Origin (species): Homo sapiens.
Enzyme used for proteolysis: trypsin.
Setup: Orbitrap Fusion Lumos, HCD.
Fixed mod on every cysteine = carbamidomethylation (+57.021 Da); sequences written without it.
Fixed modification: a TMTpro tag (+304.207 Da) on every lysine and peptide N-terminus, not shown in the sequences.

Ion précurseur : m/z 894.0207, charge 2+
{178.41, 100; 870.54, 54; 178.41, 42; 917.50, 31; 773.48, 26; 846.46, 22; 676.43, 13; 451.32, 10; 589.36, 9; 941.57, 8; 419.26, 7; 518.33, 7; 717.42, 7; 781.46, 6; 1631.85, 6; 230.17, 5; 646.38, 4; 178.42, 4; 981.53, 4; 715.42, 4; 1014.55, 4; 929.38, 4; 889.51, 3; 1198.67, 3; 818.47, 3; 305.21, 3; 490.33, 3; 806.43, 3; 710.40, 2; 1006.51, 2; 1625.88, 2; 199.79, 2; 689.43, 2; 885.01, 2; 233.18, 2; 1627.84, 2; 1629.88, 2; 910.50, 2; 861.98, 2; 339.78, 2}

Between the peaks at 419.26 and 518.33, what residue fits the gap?
The observed gap, 99.07, agrees with the residue mass of valine (V), 99.07.

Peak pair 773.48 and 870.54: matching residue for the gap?
Peak-to-peak difference 97.06; matches proline (P), residue mass 97.05.

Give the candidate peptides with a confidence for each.
NVAGAEAPPPQK
P(correct): 0.99
Other contenders: none in contention

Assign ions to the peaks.
- 451.32: y1 +K
- 676.43: y3 +PQ
- 773.48: y4 +P
- 870.54: y5 +P
- 941.57: y6 +A
- 1198.67: y9 +GAE
- 419.26: b1 +N
- 518.33: b2 +V
- 589.36: b3 +A
- 646.38: b4 +G
- 717.42: b5 +A
- 846.46: b6 +E
- 917.50: b7 +A
- 1014.55: b8 +P
- 490.33: a2
- 689.43: a5
- 818.47: a6
- 889.51: a7
- 885.01: precursor-H2O++
- 305.21: tag ion

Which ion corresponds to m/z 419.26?
Ion b1 is the peak at m/z 419.26: the first residue (N), charge 1+.

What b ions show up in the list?
b1, b2, b3, b4, b5, b6, b7 and b8.